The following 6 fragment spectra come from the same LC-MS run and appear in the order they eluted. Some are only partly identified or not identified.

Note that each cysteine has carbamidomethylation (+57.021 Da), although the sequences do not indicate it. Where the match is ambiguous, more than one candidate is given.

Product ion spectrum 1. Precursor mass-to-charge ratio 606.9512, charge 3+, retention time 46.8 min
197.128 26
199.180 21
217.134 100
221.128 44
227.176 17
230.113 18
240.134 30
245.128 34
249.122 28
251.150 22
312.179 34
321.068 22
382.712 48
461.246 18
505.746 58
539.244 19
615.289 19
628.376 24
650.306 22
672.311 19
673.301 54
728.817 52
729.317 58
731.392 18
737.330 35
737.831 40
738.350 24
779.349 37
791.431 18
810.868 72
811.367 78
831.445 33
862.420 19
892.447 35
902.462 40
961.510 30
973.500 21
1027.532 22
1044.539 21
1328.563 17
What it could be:
1. VPFQGYDMDRFSAQR isolated at M+2 - 0.85
Share of listed intensity explained: 43%; Source protein: Uncharacterized protein (LMXM_27_1895, E9AZ92); Taxon: Leishmania mexicana; Residues the ladder does not order: V1-P2, G5-D7, M8-D9, R10-F11, S12-R15
Peaks accounted for: y13^2 13C = 811.367, y13^2 = 810.868, y8^2 = 505.746, y12-17^2 13C = 729.317, y11^2 = 673.301, y12-17^2 = 728.817, y6^2 = 382.712, y12^2 13C = 737.831, y12^2 = 737.330, b2 = 197.128, y7-17 = 862.420, y4 = 461.246, y11-17 = 1328.563

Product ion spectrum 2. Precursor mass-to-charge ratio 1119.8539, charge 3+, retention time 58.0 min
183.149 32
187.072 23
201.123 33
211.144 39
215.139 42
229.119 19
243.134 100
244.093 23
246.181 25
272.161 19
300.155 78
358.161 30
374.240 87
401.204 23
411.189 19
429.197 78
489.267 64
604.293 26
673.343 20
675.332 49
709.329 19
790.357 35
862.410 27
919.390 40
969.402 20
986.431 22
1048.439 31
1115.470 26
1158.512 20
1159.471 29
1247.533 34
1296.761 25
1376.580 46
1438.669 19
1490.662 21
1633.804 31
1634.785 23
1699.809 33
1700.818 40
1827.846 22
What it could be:
1. ADLELEN[Deamidated]YNDTLHGAPLIEAQEEDADDGAVK isolated at M+1 - 0.35
2. ADLELENYN[Deamidated]DTLHGAPLIEAQEEDADDGAVK isolated at M+1 - 0.35
3. ADLELENYNDTLHGAPLIEAQEEDADDGAVK isolated at M+2 - 0.20
The extra dalton could be deamidation or an isotope peak.
Source protein: Uncharacterized protein (LMXM_09_0540, E9AMQ5); Taxon: Leishmania mexicana
Peaks accounted for (top candidate): int. LE = 243.134, y4 = 374.240, b3 = 300.155, b4 = 429.197, y5 = 489.267, y7 = 675.332, y13 = 1376.580, int. TL = 215.139, y16 13C = 1700.818, int. PL = 211.144, y8 = 790.357, y12 = 1247.533, int. DL-28 = 201.123, y16 = 1699.809, int. PL-28 = 183.149, y10 = 1048.439, int. DLE = 358.161, y11-17 = 1159.471, y6 = 604.293, y2 = 246.181, a4 = 401.204, b2 = 187.072, int. DGA = 244.093, y18 = 1827.846, int. DL = 229.119, a3 = 272.161, b4-18 = 411.189

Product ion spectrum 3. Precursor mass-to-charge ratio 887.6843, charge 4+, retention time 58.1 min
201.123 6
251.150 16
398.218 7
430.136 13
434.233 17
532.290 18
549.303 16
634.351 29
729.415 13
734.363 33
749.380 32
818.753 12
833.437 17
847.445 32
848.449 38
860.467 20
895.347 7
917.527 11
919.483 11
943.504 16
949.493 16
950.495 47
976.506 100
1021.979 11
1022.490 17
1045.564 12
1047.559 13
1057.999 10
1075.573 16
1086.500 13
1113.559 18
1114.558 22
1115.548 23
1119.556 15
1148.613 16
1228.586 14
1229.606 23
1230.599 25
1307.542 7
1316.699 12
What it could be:
1. RLFDAMLLSTPAGAHSN[Deamidated]GSDAGSNTVGAVDTVATSR - 0.85
Share of listed intensity explained: 51%; Source protein: Pumilio/PUF RNA binding protein 7 (LMXM_31_1750, E9B2V1); Taxon: Leishmania mexicana; Residues the ladder does not order: R1-D4, A5-M6, L8-S9, P11-A12, G13-D20, A21-T25, T31-V32, A33-R36
Peaks accounted for: y10 = 976.506, y8 = 848.449, b6 = 734.363, y7 = 749.380, b7 = 847.445, y6 = 634.351, b4 = 532.290, y4 = 434.233, b8-17 = 943.504, y11 = 1075.573, b10 = 1148.613, b9 = 1047.559, b12 = 1316.699, b20^2 = 1021.979, y9 = 919.483, int. LS = 201.123

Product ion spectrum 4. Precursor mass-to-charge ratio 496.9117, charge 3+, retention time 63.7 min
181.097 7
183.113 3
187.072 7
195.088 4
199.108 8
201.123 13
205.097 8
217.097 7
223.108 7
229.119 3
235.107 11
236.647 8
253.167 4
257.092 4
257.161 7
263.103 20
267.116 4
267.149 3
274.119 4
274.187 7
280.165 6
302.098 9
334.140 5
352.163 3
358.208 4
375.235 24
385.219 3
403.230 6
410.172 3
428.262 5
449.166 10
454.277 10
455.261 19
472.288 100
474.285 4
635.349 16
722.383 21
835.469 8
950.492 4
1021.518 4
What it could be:
1. GFFDADLSYPTVR isolated at M+1 - 0.99
Share of listed intensity explained: 84%; Source protein: 40S ribosomal protein S27-1 (LMXM_36_3750, E9ATF7); Taxon: Leishmania mexicana; Residues the ladder does not order: G1-F2, D4-A5, V12-R13
Peaks accounted for: y4 = 472.288, y3 = 375.235, y6 = 722.383, int. FD = 263.103, y4-17 = 455.261, y5 = 635.349, int. LS = 201.123, int. FD-28 = 235.107, y4-18 = 454.277, int. FDAD = 449.166, int. DAD = 302.098, b2 = 205.097, y4^2 = 236.647, int. PT = 199.108, y7 = 835.469, y2-17 = 257.161, int. DA = 187.072, int. PT-18 = 181.097, y2 = 274.187, int. FDA = 334.140, y3-17 = 358.208, y8 = 950.492, int. LS-18 = 183.113, int. FFD = 410.172, int. DL = 229.119, b3 = 352.163

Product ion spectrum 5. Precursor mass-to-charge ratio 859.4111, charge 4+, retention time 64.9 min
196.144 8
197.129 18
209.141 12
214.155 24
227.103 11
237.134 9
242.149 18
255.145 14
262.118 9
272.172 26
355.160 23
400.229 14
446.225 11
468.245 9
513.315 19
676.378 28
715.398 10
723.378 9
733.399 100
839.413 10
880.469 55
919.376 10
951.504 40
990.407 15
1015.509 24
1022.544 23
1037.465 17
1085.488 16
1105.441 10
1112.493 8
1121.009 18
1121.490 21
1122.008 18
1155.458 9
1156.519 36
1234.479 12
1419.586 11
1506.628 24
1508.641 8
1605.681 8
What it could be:
1. KPTSTTVANDPLFDEAHDDDAAVAAFGYLQPR isolated at M+2 - 0.90
Share of listed intensity explained: 62%; Source protein: Fibronectin type-III domain-containing protein (LMXM_26_2380, E9AYL9); Taxon: Leishmania mexicana; Residues the ladder does not order: K1-V7, A8-D10, P11-D20, P31-R32
Peaks accounted for: y6 = 733.399, y7 = 880.469, y8 = 951.504, b22^2 = 1156.519, y5 = 676.378, y2 = 272.172, int. LQ-28 = 214.155, b10 = 1015.509, y9 = 1022.544, y4 = 513.315, b21^2 = 1121.009, int. LQ = 242.149, b20^2 = 1085.488, y2-17 = 255.145, y3 = 400.229, b7 = 715.398, b21-17^2 = 1112.493

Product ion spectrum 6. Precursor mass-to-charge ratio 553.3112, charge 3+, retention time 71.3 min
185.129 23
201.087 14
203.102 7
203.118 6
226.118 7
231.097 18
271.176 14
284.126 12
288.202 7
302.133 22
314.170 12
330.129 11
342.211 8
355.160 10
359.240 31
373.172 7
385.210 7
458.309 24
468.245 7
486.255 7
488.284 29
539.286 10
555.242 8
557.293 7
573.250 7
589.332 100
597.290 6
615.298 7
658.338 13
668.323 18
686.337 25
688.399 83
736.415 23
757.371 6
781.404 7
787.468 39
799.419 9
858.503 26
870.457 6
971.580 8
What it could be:
1. LAATEAELAVVTEALR isolated at M+1 - 0.99
Share of listed intensity explained: 85%; Source protein: Dynein heavy chain (LMXM_28_0610, E9AZM2); Taxon: Leishmania mexicana; Residues the ladder does not order: L1-A2, A3-E5, L15-R16
Peaks accounted for: y5 = 589.332, y6 = 688.399, y7 = 787.468, y3 = 359.240, y4 = 488.284, y8 = 858.503, b7 = 686.337, b2 = 185.129, int. ATE = 302.133, b7-18 = 668.323, int. TE = 231.097, y2-17 = 271.176, int. EA = 201.087, a7 = 658.338, int. ATE-18 = 284.126, int. AEL = 314.170, int. EAE = 330.129, b6-18 = 539.286, b8 = 799.419, y3-17 = 342.211, y9 = 971.580, b6 = 557.293, int. AELA = 385.210, int. TE-28 = 203.102, b5-18 = 468.245, y2 = 288.202, int. AATE = 373.172, b8-18 = 781.404, b5 = 486.255, b9 = 870.457

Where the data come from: Sample source (organism): Leishmania mexicana MHOM/GT/2001/U1103. Sample conditions: strain: MHOM/GT/2001/U1103 Cas9 T7; material: flagellar skeletons (axonemes) of promastigotes; genotype: parental (Cas9 T7); extract: detergent- and salt-insoluble flagellar skeleton fraction. Protease for the digest: trypsin. Precursors were fragmented using HCD; instrument: Q Exactive.